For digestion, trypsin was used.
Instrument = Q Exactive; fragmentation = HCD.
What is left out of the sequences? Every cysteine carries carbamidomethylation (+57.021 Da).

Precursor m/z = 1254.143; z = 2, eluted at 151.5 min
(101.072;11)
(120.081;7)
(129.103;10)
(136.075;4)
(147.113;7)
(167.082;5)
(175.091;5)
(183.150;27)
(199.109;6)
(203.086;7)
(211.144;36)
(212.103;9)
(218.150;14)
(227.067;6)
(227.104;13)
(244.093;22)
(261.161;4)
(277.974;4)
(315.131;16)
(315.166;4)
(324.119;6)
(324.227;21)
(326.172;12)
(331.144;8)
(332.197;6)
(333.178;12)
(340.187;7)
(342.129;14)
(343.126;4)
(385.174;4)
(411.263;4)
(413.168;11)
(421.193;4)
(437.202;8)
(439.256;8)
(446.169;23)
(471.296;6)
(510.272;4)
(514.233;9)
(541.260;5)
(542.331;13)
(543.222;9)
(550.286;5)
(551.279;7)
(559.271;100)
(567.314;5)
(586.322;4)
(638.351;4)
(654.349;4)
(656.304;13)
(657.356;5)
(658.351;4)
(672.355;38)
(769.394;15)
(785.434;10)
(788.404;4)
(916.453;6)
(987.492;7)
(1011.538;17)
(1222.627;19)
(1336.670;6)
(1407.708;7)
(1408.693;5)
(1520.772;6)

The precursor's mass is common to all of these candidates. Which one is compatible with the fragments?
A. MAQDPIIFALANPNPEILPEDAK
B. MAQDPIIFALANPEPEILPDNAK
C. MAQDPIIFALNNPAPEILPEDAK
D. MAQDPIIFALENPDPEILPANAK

Result: A, MAQDPIIFALANPNPEILPEDAK.

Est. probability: 99%
Peak assignments: 147.11 [y1]; 218.15 [y2]; 333.18 [y3]; 559.27 [y5]; 672.36 [y6]; 785.43 [y7]; 1011.54 [y9]; 1222.63 [y11]; 1336.67 [y12]; 1407.71 [y13]; 1520.77 [y14]; 203.09 [b2]; 331.14 [b3]; 446.17 [b4]; 543.22 [b5]; 656.30 [b6]; 769.39 [b7]; 916.45 [b8]; 987.49 [b9]; 129.10 [y1-H2O]; 315.17 [y3-H2O]; 541.26 [y5-H2O]; 654.35 [y6-H2O]; 175.09 [a2]; 183.15 [int PI-CO]; 199.11 [int PE-CO]; 211.14 [int PI]; 212.10 [int NP]; 227.10 [int PE]; 244.09 [int QD]; 261.16 [int IF]; 315.13 [int AQD]; 324.12 [int PED-H2O]; 324.23 [int PII]; 326.17 [int DPI]; 332.20 [int IFA]; 340.19 [int PEI]; 342.13 [int PED]; 413.17 [int PEDA]; 439.26 [int DPII]; 471.30 [int PIIF]; 542.33 [int PIIFA]; 551.28 [int PNPEI]; 101.07 [immonium Q]; 120.08 [immonium F]